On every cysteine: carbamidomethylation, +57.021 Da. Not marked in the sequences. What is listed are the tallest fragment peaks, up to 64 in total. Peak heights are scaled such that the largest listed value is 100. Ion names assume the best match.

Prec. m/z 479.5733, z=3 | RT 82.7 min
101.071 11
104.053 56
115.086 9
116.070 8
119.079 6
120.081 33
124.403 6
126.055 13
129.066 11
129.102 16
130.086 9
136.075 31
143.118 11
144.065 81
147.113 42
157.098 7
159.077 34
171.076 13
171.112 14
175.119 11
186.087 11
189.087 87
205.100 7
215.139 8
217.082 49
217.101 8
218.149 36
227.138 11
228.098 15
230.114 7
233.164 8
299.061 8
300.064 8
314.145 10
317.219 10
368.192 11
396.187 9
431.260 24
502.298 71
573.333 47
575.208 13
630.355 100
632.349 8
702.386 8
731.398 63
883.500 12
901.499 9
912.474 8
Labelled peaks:
| m/z | ion |
|---|---|
| 147.113 | y1 +K |
| 218.149 | y2 +A |
| 317.219 | y3 +V |
| 431.260 | y4 +N |
| 502.298 | y5 +A |
| 573.333 | y6 +A |
| 630.355 | y7 +G |
| 731.398 | y8 +T |
| 901.499 | y10 +GL |
| 217.082 | b2 +DT |
| 129.102 | y1-H2O |
| 130.086 | y1-NH3 |
| 883.500 | y10-H2O |
| 575.208 | b6-H2O |
| 189.087 | a2 |
| 101.071 | int(GA-CO) |
| 129.066 | int(GA) |
| 143.118 | int(GL-CO) |
| 159.077 | int(TG) |
| 171.112 | int(GL) |
| 186.087 | int(AN) |
| 215.139 | int(LT) |
| 230.114 | int(TGA) |
| 314.145 | int(GAAN) |
| 104.053 | Imm-M |
Proposed peptide: DTMSTGLTGAANVAK
Certainty: 99%
Alternative assignments: nothing close
Formula: C58H101N17O23S
Mass error: +0.3 ppm
Explained intensity: 70%
Bond coverage: 10 of 14
Protein's organism: Homo sapiens
Observed mass: 1435.698 Da

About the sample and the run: The sample was taken from Homo sapiens. Experimental condition: material: omental adipose tissue; method: label-free, Q Exactive. Protease: trypsin. The method of fragmentation was HCD.